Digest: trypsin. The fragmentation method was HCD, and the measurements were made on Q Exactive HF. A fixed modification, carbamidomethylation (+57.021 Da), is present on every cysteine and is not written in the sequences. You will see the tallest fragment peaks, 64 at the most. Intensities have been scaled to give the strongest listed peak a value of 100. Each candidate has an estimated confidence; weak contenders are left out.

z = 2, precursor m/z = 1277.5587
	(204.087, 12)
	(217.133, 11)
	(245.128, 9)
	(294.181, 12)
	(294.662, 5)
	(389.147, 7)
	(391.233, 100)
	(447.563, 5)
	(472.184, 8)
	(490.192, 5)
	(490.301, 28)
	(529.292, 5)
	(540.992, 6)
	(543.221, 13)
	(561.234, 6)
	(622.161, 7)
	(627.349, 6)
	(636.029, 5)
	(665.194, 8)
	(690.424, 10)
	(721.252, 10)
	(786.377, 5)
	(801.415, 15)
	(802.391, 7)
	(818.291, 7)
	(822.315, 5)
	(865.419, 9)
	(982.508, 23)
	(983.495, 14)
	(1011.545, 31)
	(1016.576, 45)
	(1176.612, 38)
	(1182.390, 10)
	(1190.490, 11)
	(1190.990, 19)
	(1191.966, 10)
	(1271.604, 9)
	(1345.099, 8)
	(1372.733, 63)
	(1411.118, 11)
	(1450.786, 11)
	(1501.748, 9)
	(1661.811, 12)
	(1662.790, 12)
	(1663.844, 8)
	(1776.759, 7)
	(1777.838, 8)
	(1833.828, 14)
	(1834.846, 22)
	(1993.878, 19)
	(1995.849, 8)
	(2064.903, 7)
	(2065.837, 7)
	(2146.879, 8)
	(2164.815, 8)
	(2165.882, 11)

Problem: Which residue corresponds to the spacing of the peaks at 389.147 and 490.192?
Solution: Taking the difference yields 101.045, in agreement with threonine (T), residue mass 101.048.

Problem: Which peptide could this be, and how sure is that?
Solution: {"DICTACGDCEPVCPTQSIVPFK": "firm, 99%"}

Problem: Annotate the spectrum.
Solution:
* 217.133 = int(PF-CO)
* 245.128 = int(PF)
* 294.181 = y2
* 389.147 = b3
* 391.233 = y3
* 472.184 = b4-H2O
* 490.192 = b4
* 490.301 = y4
* 543.221 = b5-H2O
* 561.234 = b5
* 690.424 = y6
* 721.252 = b6
* 1016.576 = y9
* 1176.612 = y10
* 1182.390 = b10
* 1372.733 = y12
* 1501.748 = y13
* 1661.811 = y14
* 1833.828 = y16
* 1834.846 = y16 13C
* 1993.878 = y17
* 2064.903 = y18
* 2146.879 = b19-NH3

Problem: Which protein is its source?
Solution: 4Fe-4S binding protein (JAZ07_01865, A0A9E4K9Q9, Candidatus Thiodiazotropha), residues 8 to 29.

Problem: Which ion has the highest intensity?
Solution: Assignment for m/z 391.233: y3, i.e. the last 3 residues (PFK), charge 1+.